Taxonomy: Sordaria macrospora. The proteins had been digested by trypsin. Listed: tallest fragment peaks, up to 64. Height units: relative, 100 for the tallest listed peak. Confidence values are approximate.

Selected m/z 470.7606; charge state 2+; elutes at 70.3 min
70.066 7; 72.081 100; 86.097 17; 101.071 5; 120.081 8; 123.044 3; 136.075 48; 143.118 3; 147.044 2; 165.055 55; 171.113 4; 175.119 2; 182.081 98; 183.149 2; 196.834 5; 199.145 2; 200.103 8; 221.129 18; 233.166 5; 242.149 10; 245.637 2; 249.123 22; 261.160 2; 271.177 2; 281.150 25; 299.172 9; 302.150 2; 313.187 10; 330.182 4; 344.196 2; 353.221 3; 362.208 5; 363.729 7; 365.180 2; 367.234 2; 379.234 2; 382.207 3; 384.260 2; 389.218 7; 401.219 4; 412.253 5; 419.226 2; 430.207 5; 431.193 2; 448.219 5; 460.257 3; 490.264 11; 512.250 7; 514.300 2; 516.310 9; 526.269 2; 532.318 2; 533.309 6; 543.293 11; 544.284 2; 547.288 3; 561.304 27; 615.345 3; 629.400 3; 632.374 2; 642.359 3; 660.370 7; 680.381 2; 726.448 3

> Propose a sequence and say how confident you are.
TFIQAVVY (confident, 99%)

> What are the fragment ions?
Imm-V	72.081
y1	182.081
Imm-Y	136.075
b5	561.304
y2	281.150
b2	249.123
a2	221.129
Imm-L/I	86.097
b5-H2O	543.293
b4	490.264
internal IQ	242.149
internal IQA	313.187
internal QAV	299.172
Imm-F	120.081
internal QA	200.103
internal FIQ	389.218
b6	660.370
a5	533.309
internal FI-CO	233.166
internal IQAV	412.253
b3	362.208
Imm-Q	101.071
internal AV	171.113
internal AV-CO	143.118
internal FIQA	460.257
b6-H2O	642.359
b3-H2O	344.196
internal VV	199.145
a6	632.374
internal FI	261.160

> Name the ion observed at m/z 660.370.
m/z: 660.370 | Ion: b6 | Description: the first 6 residues (TFIQAV), charge 1+

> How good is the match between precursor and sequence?
The error is +0.1 ppm relative to the theoretical m/z of 470.7606.

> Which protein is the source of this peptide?
Obg-like ATPase 1 (SMACR_04940, A0A8S8ZFH1), residues 550 to 557.